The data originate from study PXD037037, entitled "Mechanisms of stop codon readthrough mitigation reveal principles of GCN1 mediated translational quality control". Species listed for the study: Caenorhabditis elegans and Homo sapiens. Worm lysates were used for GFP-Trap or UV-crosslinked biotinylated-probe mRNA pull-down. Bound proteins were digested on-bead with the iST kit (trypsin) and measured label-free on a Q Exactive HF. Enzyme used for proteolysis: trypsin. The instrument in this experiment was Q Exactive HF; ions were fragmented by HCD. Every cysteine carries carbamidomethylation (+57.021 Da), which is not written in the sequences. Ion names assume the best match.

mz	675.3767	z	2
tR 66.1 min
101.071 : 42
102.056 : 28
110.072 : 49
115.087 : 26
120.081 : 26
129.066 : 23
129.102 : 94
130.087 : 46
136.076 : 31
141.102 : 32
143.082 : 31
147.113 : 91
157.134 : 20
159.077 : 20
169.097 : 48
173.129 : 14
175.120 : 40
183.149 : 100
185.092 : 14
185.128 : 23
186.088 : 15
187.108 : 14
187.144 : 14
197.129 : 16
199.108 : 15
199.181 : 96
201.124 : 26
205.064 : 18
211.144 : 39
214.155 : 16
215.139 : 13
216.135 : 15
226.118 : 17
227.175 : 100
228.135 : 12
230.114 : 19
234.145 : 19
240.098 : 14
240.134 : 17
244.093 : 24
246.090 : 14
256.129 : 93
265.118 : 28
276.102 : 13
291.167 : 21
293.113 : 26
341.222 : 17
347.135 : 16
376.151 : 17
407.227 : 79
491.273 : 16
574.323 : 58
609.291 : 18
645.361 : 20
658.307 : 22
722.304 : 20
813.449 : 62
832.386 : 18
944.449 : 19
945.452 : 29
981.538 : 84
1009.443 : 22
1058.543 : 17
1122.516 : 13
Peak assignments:
- 101.071: Imm-Q
- 129.102: y1-H2O
- 130.087: y1-NH3
- 147.113: y1
- 159.077: b2
- 228.135: a3
- 240.134: internal APA
- 256.129: b3
- 407.227: y8^2
- 491.273: y10^2
- 574.323: y5
- 645.361: y6
- 813.449: y8
- 981.538: y10
What it could be:
* SAPIPAPAAPTTQK: 99%
Mods: none | Theoretical neutral mass: 1348.7351 Da | Precursor error: +2.8 ppm | Intensity explained: 36% | Cleavages seen: 7 of 13 | Observed mass: 1348.739 Da | Specificity: one end was not made by the enzyme